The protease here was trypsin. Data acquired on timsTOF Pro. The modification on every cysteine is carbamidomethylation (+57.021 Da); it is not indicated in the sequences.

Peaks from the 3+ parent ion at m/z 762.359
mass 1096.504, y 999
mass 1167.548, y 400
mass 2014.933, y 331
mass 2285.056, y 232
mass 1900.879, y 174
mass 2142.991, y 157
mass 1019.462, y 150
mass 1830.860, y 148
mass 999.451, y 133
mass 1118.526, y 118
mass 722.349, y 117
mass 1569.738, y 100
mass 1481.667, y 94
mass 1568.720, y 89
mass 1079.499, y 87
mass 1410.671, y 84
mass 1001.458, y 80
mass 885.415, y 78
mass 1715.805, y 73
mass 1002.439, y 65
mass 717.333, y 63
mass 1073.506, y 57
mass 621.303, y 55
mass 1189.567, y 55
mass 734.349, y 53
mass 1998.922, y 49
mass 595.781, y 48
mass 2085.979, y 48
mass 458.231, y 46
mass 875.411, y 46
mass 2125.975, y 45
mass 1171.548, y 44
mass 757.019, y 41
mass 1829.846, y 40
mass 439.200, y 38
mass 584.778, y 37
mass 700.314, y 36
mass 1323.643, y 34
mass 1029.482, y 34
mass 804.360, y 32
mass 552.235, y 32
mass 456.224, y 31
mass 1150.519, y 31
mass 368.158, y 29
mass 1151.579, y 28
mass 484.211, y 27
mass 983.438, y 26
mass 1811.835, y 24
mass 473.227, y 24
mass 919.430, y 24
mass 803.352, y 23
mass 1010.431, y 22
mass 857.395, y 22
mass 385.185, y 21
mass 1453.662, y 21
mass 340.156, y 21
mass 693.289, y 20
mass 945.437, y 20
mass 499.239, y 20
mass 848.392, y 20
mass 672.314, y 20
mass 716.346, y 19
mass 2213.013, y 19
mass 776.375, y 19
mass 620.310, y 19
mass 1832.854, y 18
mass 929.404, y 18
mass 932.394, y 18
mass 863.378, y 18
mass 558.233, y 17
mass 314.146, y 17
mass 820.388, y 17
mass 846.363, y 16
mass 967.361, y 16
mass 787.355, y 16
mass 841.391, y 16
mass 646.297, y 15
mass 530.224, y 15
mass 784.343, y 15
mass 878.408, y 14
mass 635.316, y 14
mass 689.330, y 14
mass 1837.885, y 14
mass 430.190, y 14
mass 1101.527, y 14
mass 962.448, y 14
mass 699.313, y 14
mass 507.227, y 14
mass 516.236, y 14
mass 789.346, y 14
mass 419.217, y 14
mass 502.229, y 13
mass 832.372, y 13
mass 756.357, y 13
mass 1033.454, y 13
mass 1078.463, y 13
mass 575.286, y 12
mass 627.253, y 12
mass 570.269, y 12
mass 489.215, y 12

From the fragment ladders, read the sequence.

Taking the precursor at m/z 762.359 with its charge of 3+, we get a neutral mass of 2284.055 Da.

y ladder, read from the C-terminal end, beginning with water plus a proton (19.018):
y? 458.231: +439.213 = an unassigned stretch
y? 621.303: +163.072 = Y
y? 722.349: +101.046 = T
y? 885.415: +163.066 = Y
y? 999.451: +114.036 = N
y? 1096.504: +97.053 = P
y? 1167.548: +71.044 = A
y? 1323.643: +156.095 = a gap that could be R, or G + V
y? 1410.671: +87.028 = S
y? 1715.805: +305.134 = an unassigned stretch
y? 1829.846: +114.041 = N
y? 1900.879: +71.033 = A
y? 2014.933: +114.054 = N
y? 2085.979: +71.046 = A
y? 2142.991: +57.012 = G
Taking the last y ion from MH+ leaves 142.07 = maybe A + A

In the b series, reading runs from the N-terminus and begins at a proton (1.007):
b? 385.185: +384.178 = an unassigned stretch
b? 456.224: +71.039 = A
b? 570.269: +114.045 = N
b? 717.333: +147.064 = F
b? 804.360: +87.027 = S
b? 875.411: +71.051 = A
b? 962.448: +87.037 = S
b? 1019.462: +57.014 = G
b? 1118.526: +99.064 = V
b? 1189.567: +71.041 = A

Together the steps give (142.07 Da)GANANFSASGVAPNYTY(439.213 Da), with each open stretch written as its mass.

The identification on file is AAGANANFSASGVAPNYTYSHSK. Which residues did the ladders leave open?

142.07 Da is AA, whose residues add up to 142.074.
439.213 Da is SHSK, whose residues add up to 439.218.
Its calculated mass is 2284.051 Da, and the precursor gives 2284.055.

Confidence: 99%
What each peak is: y9 (1096.504), y10 (1167.548), y19 (2014.933), parent (2285.056), y18 (1900.879), y21 (2142.991), b12 (1019.462), y8 (999.451), b13 (1118.526), y6 (722.349), y15 (1568.720), y9-NH3 (1079.499), y13 (1410.671), b12-H2O (1001.458), y7 (885.415), y16 (1715.805), b12-NH3 (1002.439), b8 (717.333), y5 (621.303), b14 (1189.567), y20 (2085.979), y4 (458.231), b10 (875.411), y21-NH3 (2125.975), b14-H2O (1171.548), y17 (1829.846), b6-NH3 (439.200), b8-NH3 (700.314), y12 (1323.643), b9 (804.360), b6 (456.224), y10-NH3 (1150.519), b5-NH3 (368.158), y17-H2O (1811.835), b10-H2O (857.395), b5 (385.185), a9 (776.375), int. AGAN (314.146), b11 (962.448), b8-H2O (699.313), parent-H2O 3+ (756.357), b7 (570.269), int. TYSH (489.215)